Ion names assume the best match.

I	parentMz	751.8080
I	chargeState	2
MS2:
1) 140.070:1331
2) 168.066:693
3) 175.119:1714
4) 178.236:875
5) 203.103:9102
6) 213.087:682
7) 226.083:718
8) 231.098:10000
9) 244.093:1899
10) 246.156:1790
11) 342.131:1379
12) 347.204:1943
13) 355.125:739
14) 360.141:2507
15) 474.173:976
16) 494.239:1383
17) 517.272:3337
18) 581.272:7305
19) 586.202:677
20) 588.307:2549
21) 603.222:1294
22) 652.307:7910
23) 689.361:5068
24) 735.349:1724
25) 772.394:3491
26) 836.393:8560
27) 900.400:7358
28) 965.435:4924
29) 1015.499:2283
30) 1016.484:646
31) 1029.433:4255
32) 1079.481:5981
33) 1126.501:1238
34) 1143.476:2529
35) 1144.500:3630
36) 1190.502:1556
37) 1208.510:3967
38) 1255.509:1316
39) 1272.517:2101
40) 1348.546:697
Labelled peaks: 175.119: y1, 246.156: y2, 347.204: y3, 494.239: y4, 581.272: y5, 652.307: y6, 900.400: y8, 1029.433: y9, 1143.476: y10, 1272.517: y11, 231.098: b2, 360.141: b3, 603.222: b5, 517.272: y5-CH4SO, 588.307: y6-CH4SO, 689.361: y7-CH4SO, 735.349: y7-H2O, 836.393: y8-CH4SO, 965.435: y9-CH4SO, 1079.481: y10-CH4SO, 213.087: b2-H2O, 342.131: b3-H2O, 586.202: b5-NH3, 203.103: a2, 226.083: internal-EN-H2O, 244.093: internal-EN
Top hit: TEENEM(ox)TASM(ox)TAR [near certain, 99%]
Source protein: Uncharacterized abhydrolase domain-containing protein DDB_G0269086-like (LOC113499605, A0A7E5W617); Protein's organism: Trichoplusia ni

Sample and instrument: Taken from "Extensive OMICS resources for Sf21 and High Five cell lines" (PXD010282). Species listed for the study: Spodoptera frugiperda and Trichoplusia ni. Sample conditions: strain: High Five; material: cells; extract: tryptic peptides, high pH reversed-phase prefractionated; method: MaxQuant Andromeda peak list, HCD FTMS. Digestion enzyme: trypsin. These are deconvoluted peaks, so an ion of higher charge, the precursor included, can appear at its 1+ m/z.